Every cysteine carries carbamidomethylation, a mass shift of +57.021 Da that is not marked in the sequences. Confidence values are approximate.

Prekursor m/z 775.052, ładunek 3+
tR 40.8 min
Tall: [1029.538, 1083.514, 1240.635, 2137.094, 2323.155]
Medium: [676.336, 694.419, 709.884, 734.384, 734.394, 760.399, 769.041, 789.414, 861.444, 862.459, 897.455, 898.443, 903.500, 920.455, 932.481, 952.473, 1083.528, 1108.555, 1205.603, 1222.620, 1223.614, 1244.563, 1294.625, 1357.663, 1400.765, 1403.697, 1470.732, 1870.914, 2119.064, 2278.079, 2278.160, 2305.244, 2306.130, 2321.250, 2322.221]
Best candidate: ADPTKYIMYPNPATETVHFK (prob. 0.90)
Modifications: none
Elemental formula: C107H159N25O31S
Calculated monoisotopic mass: 2322.1355 Da
Bonds covered: 9 of 19
Protein: T9SS C-terminal target domain-containing protein (D1632_17135, A0A3M7L7G4)
Protein's organism: Chryseobacterium nematophagum
Neutral mass: 2322.134 Da
Peaks accounted for:
676.34  b6
734.39  PTKYIM internal
760.40  y6
769.04  prec-H2O^3
789.41  b7
861.44  y7
920.46  b8
932.48  y8
1029.54  y9
1083.51  b9
1222.62  y11-H2O
1223.61  y11-NH3
1240.64  y11
1294.63  b11
1403.70  y12
2119.06  y18-H2O
2137.09  y18
2323.16  prec

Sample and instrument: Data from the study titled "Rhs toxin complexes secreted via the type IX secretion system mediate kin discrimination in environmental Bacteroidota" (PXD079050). Source species: Chryseobacterium nematophagum. Conditions of this sample: material: culture supernatant (secreted proteins); genotype: wild type; time: overnight culture; extract: TCA precipitation. Digest: trypsin. Instrument of acquisition: timsTOF HT.